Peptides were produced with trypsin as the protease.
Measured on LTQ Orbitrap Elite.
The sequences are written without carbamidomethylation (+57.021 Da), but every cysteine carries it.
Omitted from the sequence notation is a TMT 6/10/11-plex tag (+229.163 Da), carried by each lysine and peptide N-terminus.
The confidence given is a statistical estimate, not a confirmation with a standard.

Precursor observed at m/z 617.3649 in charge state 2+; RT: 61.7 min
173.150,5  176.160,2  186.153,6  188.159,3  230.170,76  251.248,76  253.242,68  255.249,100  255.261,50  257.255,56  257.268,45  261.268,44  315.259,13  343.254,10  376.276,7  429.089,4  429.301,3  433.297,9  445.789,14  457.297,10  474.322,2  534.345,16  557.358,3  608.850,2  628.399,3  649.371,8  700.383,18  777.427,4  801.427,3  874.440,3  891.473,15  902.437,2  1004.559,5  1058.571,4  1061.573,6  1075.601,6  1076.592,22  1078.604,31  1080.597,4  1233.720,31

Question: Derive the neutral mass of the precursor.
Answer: Computed: 1232.715 Da. Method: (m/z − 1.00728) × 2.

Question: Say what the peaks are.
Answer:
m/z 230.170: intact tag
m/z 315.259: a1
m/z 343.254: b1
m/z 376.276: y1
m/z 429.301: a2
m/z 433.297: y2
m/z 457.297: b2
m/z 534.345: y3
m/z 557.358: a3
m/z 608.850: p-NH3 2+
m/z 649.371: y4
m/z 700.383: b4
m/z 777.427: y5
m/z 801.427: b5
m/z 874.440: y6-NH3
m/z 891.473: y6
m/z 1233.720: p

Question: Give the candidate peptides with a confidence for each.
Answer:
1. LNQDTGK	confident

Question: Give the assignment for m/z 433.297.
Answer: The annotation at m/z 433.297 is y2, which stands for the last 2 residues (GK), charge 1+.

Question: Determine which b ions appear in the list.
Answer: b1, b2, b4 and b5.

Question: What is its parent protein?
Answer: UDP-N-acetylglucosamine--dolichyl-phosphate N-acetylglucosaminephosphotransferase (A0A3Q2CXT6), residues 311 to 317.

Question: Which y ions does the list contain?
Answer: y1, y2, y3, y4, y5 and y6.